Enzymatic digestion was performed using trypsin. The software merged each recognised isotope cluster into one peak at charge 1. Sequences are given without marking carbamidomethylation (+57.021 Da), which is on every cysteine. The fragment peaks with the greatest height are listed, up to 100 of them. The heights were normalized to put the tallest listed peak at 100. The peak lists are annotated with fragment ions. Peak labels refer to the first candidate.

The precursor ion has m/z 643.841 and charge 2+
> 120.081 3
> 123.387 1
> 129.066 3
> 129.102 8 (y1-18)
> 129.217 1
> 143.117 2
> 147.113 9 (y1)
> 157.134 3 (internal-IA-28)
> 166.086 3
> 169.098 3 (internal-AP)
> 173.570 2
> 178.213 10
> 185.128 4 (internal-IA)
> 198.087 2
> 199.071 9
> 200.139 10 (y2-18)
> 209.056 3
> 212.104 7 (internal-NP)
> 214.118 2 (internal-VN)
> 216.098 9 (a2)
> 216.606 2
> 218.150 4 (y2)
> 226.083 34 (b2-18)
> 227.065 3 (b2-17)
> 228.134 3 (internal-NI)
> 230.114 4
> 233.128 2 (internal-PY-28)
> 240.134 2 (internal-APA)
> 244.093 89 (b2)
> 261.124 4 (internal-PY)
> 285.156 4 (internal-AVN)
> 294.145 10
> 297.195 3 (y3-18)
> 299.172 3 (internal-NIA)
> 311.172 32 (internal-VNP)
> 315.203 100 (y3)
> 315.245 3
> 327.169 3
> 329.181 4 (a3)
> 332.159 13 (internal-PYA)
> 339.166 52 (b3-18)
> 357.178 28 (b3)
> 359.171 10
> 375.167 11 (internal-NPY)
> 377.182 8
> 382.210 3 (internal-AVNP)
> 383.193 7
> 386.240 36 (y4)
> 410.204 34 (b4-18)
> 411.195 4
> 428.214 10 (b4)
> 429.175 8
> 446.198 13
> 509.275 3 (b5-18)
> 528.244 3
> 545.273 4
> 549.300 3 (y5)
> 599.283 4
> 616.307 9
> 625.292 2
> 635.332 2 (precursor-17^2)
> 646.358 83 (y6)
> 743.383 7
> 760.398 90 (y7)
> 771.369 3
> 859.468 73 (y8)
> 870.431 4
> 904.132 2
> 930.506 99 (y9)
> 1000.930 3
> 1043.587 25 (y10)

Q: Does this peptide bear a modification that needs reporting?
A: No reportable modification.

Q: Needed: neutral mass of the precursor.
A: That works out to 1285.667 Da: (m/z − 1.00728) × 2.

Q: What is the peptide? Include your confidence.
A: ENIAVNPYAPAK 0.99

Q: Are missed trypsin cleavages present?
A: No, none.

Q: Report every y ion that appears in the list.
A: y1, y2, y3, y4, y5, y6, y7, y8, y9 and y10.